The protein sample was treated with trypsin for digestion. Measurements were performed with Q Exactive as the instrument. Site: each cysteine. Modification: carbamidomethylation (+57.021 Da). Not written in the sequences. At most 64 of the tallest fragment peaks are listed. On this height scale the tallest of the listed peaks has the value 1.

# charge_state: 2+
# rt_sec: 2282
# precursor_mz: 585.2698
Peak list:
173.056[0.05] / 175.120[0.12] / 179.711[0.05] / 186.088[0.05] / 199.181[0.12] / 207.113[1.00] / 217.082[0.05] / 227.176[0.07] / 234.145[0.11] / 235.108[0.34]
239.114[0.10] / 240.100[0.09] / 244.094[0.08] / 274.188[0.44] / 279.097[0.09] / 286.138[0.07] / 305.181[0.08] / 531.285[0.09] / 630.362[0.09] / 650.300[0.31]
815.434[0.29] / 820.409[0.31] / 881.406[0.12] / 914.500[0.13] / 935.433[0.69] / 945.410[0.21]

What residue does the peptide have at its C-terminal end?
K (lysine).

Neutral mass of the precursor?
1168.525 Da. Working: subtract the proton mass 1.00728 from the m/z, then multiply by 2.

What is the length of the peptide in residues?
Its length is 11 residues.

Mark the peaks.
mz,ion
234.145,y2+
305.181,y3+
650.300,y6+
820.409,y8+
935.433,y9+
235.108,b2+
207.113,a2+
173.056,int(DG)
217.082,int(DT)
279.097,int(YD)
286.138,int(DGL)

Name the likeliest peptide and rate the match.
AYDGLDTEASK (almost certain, 99%)

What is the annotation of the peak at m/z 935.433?
It is y9+ at m/z 935.433: the last 9 residues (DGLDTEASK), charge 1+.